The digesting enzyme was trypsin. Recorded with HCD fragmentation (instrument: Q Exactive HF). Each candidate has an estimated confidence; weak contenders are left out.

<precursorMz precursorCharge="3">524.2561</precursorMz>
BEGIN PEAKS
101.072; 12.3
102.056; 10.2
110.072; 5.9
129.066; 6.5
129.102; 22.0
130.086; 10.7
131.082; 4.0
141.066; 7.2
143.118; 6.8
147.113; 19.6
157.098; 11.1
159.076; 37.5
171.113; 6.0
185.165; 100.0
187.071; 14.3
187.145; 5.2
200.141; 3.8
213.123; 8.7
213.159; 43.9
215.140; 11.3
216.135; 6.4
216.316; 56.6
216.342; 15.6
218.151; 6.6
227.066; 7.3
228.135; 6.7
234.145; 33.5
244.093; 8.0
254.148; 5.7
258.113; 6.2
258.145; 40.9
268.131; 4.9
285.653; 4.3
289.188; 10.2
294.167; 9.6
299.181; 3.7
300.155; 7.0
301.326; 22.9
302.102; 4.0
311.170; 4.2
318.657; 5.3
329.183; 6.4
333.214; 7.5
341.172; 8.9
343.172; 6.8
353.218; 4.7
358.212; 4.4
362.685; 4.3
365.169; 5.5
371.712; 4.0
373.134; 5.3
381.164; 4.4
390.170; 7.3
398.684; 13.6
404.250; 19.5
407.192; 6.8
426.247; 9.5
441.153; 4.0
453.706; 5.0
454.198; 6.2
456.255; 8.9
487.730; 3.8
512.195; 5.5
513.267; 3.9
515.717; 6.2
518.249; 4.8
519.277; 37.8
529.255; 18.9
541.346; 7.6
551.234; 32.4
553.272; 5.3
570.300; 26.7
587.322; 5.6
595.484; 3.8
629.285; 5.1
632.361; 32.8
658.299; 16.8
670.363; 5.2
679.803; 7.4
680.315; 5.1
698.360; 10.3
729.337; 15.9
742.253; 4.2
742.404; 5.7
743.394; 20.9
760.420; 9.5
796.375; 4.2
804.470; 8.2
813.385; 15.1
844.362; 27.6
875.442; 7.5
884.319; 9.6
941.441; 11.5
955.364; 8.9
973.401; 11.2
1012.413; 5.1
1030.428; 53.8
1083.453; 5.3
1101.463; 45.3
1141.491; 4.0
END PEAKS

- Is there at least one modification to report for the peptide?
  No.

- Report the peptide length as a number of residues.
  It contains 16 residues.

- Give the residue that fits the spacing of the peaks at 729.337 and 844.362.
  gap=115.025; residue=aspartate (D); residue mass=115.027

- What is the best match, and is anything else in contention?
  VLTGVAGEDAECHAAK
Probability correct: 0.99

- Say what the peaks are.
  m/z 102.06: imm E
m/z 110.07: imm H
m/z 129.10: y1-H2O
m/z 130.09: y1-NH3
m/z 147.11: y1
m/z 185.17: a2
m/z 200.14: y2-H2O
m/z 213.16: b2
m/z 218.15: y2
m/z 228.14: internal-GVA
m/z 258.15: internal-TGV
m/z 289.19: y3
m/z 329.18: internal-TGVA
m/z 353.22: b4-H2O
m/z 365.17: y7 2+
m/z 373.13: internal-AGED
m/z 426.25: y4
m/z 441.15: internal-AECH
m/z 515.72: y10 2+
m/z 518.25: precursor-H2O 3+
m/z 529.26: y5
m/z 551.23: y11 2+
m/z 629.29: y13 2+
m/z 658.30: y6
m/z 679.80: y14 2+
m/z 729.34: y7
m/z 844.36: y8
m/z 973.40: y9
m/z 1012.41: y10-H2O
m/z 1030.43: y10
m/z 1083.45: y11-H2O
m/z 1101.46: y11

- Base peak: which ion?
  That's a2 at m/z 185.165, in other words the first 2 residues (VL), charge 1+, minus CO.